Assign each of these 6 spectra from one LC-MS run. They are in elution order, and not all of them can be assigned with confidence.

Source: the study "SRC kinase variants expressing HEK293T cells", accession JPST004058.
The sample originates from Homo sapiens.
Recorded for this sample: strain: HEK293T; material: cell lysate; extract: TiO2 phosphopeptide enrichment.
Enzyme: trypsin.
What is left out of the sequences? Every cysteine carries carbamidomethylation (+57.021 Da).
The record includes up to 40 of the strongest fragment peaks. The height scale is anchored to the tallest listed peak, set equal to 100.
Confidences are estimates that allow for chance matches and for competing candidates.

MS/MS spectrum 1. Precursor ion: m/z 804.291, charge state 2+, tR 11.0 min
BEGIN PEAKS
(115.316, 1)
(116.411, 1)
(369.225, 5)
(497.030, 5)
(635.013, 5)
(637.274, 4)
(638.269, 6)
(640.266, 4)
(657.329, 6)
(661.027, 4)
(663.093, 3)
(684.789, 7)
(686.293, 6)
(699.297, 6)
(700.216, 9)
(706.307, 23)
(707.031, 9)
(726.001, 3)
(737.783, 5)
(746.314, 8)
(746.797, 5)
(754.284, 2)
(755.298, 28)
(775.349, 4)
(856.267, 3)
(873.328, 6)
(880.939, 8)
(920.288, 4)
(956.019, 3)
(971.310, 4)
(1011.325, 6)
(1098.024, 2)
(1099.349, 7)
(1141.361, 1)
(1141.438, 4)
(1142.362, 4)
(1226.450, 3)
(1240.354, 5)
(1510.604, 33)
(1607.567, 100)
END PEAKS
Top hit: no peptide assigned

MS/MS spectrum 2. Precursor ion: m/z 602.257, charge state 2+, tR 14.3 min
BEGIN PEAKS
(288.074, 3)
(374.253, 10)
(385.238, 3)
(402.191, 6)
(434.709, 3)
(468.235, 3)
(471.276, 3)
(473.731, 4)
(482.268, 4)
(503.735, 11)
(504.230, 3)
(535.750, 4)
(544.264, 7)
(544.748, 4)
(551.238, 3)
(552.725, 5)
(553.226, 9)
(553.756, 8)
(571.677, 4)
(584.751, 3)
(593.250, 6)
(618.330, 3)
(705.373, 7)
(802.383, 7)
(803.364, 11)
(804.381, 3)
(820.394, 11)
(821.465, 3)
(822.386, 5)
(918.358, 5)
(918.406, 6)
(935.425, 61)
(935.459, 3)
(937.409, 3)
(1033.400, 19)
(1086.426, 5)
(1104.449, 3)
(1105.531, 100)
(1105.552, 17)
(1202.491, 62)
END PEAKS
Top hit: VATQCT[Phospho]CRK 40%
Peak identities: 1033.400 [y7], 1104.449 [y8], 552.725 [y8(2+)], 935.425 [y7-H3PO4], 1086.426 [y8-H2O], 503.735 [y8-H3PO4(2+)], 593.250 [parent-H2O(2+)]

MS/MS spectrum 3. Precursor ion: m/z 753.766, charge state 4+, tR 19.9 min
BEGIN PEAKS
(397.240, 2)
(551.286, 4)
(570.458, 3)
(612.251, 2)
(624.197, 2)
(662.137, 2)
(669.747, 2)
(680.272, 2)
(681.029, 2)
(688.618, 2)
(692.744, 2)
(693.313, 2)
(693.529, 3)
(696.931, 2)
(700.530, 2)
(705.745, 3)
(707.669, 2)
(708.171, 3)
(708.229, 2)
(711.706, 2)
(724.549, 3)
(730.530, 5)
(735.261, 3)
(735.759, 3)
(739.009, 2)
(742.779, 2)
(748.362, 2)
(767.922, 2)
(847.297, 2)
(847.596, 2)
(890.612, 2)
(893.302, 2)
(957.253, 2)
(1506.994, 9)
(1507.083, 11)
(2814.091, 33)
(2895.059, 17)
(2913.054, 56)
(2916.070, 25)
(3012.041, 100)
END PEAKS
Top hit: not identified

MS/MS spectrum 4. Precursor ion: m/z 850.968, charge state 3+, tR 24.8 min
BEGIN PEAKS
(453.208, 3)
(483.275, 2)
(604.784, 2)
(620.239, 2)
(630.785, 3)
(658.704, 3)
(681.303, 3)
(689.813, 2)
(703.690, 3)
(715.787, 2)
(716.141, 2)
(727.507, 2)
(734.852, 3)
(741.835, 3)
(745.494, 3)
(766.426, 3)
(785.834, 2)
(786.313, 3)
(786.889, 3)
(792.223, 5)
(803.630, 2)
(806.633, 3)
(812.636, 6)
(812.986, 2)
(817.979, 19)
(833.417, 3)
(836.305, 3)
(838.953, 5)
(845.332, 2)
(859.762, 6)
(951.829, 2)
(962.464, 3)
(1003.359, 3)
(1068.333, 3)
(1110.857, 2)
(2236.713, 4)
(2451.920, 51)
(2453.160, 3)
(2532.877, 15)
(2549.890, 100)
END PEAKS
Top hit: not identified

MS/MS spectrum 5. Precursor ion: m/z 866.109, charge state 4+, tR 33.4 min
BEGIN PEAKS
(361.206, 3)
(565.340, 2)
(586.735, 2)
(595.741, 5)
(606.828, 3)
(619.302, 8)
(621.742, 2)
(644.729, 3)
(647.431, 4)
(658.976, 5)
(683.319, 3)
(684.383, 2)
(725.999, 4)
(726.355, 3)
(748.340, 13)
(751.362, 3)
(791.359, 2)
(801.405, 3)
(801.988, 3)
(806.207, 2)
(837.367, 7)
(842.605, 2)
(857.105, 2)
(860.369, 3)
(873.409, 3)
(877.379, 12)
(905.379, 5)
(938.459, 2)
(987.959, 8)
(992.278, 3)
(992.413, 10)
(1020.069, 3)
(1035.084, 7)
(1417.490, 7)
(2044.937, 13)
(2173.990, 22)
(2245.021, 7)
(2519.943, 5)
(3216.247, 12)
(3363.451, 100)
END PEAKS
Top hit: unknown

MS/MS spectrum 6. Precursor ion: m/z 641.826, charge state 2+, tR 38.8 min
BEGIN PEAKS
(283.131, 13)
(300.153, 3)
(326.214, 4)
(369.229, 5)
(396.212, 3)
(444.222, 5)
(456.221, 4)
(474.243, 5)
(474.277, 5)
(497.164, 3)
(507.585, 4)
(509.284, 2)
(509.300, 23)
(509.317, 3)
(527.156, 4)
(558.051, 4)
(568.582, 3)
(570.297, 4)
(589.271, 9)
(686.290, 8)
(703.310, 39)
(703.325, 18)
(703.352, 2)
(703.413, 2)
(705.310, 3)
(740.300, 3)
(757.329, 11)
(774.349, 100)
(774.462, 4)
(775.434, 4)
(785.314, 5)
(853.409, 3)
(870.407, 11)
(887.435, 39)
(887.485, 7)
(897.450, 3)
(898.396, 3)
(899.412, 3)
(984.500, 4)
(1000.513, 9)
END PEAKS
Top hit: no peptide assigned